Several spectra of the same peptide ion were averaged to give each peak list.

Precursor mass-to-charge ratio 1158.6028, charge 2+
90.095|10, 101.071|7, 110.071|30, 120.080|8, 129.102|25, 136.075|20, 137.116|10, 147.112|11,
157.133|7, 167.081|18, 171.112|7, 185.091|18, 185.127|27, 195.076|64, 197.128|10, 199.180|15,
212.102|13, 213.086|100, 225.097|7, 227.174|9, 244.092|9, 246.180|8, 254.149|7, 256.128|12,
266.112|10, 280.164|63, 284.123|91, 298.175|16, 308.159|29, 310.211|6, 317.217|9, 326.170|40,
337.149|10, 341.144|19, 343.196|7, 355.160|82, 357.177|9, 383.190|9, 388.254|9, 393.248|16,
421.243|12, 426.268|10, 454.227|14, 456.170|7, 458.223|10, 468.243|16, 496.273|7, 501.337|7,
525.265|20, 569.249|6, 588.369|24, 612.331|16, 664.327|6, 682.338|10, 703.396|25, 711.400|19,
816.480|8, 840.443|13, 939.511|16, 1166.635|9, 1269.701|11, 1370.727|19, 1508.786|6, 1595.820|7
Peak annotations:
244.092,b3
357.177,b4
664.327,b13-H2O(2+)
101.071,Q immonium
110.071,H immonium
120.080,F immonium
136.075,Y immonium
Candidate sequences:
#1 DGAA(me3)LGYSHGFNIVEVGEQIR(me3) | low
#2 LYHPSLPENQGHEIAARQQK | very low
The evidence is split between these peptides.

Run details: The material is from Escherichia coli. Fragmentation: HCD.